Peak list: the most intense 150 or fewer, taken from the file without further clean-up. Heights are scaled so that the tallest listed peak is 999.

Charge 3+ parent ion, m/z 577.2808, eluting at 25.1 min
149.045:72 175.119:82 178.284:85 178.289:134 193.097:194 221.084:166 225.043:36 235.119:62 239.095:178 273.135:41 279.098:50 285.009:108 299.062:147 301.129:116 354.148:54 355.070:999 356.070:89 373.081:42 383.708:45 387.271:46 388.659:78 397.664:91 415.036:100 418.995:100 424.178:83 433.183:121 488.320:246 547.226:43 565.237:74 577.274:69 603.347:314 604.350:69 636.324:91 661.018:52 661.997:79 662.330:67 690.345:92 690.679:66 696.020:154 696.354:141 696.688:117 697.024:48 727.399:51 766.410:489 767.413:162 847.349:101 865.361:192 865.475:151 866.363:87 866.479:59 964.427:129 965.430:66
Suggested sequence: YHPHGDSAVYDTIVR
Confidence in the match: 99%
Next best: -
Modifications: none
Calculated mass: 1728.8220 Da
Error: -0.8 ppm
Share of listed intensity explained: 46%
Cleavages seen: 9 of 14
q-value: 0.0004
Protein: DNA gyrase subunit A (gyrA, P0AES4)
Location: 77-91
Protein's organism: Escherichia coli
Neutral mass: 1728.821 Da
Order taken from the database: Y1-H2, P3-D6, I13-V14
Peaks accounted for: 766.410 (y_6); 603.347 (y_5); 488.320 (y_4); 865.361 (b_8); 767.413 (y_6+i); 865.475 (y_7); 964.427 (b_9); 433.183 (b_8²⁺); 301.129 (b_2); 847.349 (b_8-H2O); 397.664 (b_7²⁺); 866.363 (b_8+i); 424.178 (b_8-H2O²⁺); 175.119 (y_1); 388.659 (b_7-H2O²⁺); 565.237 (PHGDSA internal); 604.350 (y_5+i); 965.430 (b_9+i); 235.119 (HP internal); 866.479 (y_7+i); 354.148 (b_6²⁺); 279.098 (YD internal); 387.271 (y_3); 383.708 (y_6²⁺); 273.135 (a_2)

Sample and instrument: Species of origin: Escherichia coli. The sample: run type: fraction series; strain: K12; material: affinity pull-down eluate from cell lysate; genotype: SPA-tagged yacL; treatment: anti-FLAG pull-down, bait YacL; extract: sulfo-SDA crosslinked tryptic peptides, peptide size exclusion fraction; fraction: SEC fraction 09. Proteolytic enzyme: trypsin. Data acquired on Orbitrap Fusion Lumos.